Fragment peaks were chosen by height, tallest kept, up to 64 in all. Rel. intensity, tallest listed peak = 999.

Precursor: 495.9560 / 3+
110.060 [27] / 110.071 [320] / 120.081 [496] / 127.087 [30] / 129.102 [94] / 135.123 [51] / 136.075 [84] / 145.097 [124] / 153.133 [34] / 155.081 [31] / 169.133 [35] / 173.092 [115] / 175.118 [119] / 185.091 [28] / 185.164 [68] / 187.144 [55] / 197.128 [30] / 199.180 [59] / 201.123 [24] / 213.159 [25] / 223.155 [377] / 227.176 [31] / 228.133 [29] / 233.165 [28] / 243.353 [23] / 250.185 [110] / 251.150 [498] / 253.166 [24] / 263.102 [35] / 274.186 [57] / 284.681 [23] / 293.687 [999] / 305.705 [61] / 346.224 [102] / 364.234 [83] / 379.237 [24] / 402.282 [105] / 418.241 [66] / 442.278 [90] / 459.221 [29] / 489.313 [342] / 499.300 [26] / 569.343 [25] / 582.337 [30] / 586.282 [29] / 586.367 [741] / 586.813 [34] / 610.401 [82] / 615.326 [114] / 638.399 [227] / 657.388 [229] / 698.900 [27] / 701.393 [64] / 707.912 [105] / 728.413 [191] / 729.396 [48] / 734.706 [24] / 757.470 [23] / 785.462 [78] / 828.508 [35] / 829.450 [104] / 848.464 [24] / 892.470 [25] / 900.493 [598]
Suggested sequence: ATIRPVFDPSKVR
Estimated confidence: almost certain, 99%
PTMs: none
Monoisotopic mass: 1484.8463 Da
Share of listed intensity explained: 62%
From protein: Filamin-C (FLNC, Q14315)
Protein positions: 1147-1159
Interpreted peaks: y1+ at 175.118 | y2+ at 274.186 | y3+ at 402.282 | y4+ at 489.313 | y5+ at 586.367 | y5++ at 293.687 | y6+ at 701.393 | y7+ at 848.464 | y11++ at 657.388 | y12++ at 707.912 | b2+ at 173.092 | b4+ at 442.278 | b6+ at 638.399 | b7+ at 785.462 | b8+ at 900.493 | y5-NH3+ at 569.343 | y5-H2O++ at 284.681 | y12-H2O++ at 698.900 | b2-H2O+ at 155.081 | a2+ at 145.097 | a6+ at 610.401 | a7+ at 757.470 | PV-CO internal at 169.133 | PS internal at 185.091 | PV internal at 197.128 | FD internal at 263.102 | PVFD internal at 459.221 | immonium F at 120.081

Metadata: The sample derives from Homo sapiens. The sample: run type: fraction series; material: primary fibroblasts, quiescent; genotype: mixed 1:1: Atg5 knockout and wild type with vector; method: SILAC 13C6 Arg/Lys heavy (wild type) vs light (Atg5-/-), high-pH fractionation, Q Exactive; silac mix: heavy wild type plus vector, light Atg5-/-; fraction: fraction 5. The peptides result from digestion with trypsin. Fragmentation = HCD.